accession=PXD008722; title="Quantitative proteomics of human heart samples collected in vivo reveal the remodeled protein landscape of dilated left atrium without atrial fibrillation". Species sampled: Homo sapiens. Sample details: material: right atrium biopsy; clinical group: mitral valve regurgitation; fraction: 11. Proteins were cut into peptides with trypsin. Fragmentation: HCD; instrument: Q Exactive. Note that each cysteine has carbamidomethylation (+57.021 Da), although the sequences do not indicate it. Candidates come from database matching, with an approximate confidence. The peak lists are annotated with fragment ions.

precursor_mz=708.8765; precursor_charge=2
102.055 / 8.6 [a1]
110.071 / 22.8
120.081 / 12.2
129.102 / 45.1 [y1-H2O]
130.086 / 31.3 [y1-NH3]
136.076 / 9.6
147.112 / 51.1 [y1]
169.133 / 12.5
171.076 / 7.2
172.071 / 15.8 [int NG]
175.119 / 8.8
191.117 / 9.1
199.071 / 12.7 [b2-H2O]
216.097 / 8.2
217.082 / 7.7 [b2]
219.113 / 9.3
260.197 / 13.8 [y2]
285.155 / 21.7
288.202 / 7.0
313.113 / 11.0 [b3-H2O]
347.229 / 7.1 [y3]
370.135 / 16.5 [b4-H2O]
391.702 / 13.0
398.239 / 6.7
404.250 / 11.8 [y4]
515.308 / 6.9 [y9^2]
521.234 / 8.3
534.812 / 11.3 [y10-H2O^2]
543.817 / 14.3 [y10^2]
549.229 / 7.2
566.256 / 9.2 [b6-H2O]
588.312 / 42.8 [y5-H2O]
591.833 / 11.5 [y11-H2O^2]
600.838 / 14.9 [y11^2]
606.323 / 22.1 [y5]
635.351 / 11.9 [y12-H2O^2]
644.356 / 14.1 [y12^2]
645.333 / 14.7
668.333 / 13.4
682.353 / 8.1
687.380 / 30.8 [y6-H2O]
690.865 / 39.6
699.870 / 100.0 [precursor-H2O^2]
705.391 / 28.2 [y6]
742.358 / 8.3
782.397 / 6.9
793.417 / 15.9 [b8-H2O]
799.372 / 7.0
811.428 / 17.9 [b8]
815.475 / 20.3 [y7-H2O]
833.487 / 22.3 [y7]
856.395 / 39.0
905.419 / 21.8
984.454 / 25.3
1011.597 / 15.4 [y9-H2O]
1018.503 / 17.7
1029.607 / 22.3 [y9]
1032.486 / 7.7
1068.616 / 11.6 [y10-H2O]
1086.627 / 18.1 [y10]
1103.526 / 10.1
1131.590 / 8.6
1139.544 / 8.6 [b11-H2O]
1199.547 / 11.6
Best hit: ESNGPVKVW(+15.99)GSIK
Probability: 90%
Mods: oxidation on W9
Bonds covered: 11 of 12
From protein: Superoxide dismutase [Cu-Zn] (SOD1, P00441)
Position in protein: 25-37
Neutral mass: 1415.738 Da